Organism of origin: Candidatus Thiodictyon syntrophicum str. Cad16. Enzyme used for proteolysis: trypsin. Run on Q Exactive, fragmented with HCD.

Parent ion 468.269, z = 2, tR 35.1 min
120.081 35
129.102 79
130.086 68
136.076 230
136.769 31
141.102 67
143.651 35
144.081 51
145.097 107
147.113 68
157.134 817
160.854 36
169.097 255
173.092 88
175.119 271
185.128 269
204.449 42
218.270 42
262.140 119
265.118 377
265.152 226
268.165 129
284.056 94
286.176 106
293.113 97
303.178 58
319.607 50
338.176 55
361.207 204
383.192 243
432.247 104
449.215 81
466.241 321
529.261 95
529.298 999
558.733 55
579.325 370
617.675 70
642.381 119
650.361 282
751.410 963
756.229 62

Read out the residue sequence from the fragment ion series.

The 2+ precursor at m/z 468.269 corresponds to a neutral mass of 934.523 Da.

Reading the y ions from the C-terminus, with water plus a proton (19.018) as the start:
y1 175.119: +156.101 = R
y2 303.178: +128.059 = Q
y3 466.241: +163.063 = Y
y4 579.325: +113.084 = L/I
y5 650.361: +71.036 = A
y6 751.410: +101.049 = T
Remainder from the last y ion to MH+: 184.12 = a gap consistent with A + L/I

The b ladder begins at 1.007 (a proton) and is read from the N-terminus:
b2 185.128: +184.121 = a gap consistent with A + L/I
b3 286.176: +101.048 = T

From these steps alone: [184.121 Da]TALYQR. Read L as L or I.

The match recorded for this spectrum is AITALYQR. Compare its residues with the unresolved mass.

184.121: AI, 184.121 by calculation
The peptide's calculated mass is 934.524 Da.

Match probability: 0.99
Ion assignments:
136.076  imm(Y)
145.097  int(TA-CO)
157.134  a2
173.092  int(TA)
175.119  y1
185.128  b2
268.165  b3-H2O
286.176  b3
303.178  y2
449.215  y3-NH3
466.241  y3
579.325  y4
650.361  y5
751.410  y6
Further peaks fit a co-eluting peptide: EYIPAVDK, 2+, precursor 467.75. Ions: y1 147.113, y2 262.140, b2 293.113, y3 361.207, y4 432.247, y5 529.298, y6 642.381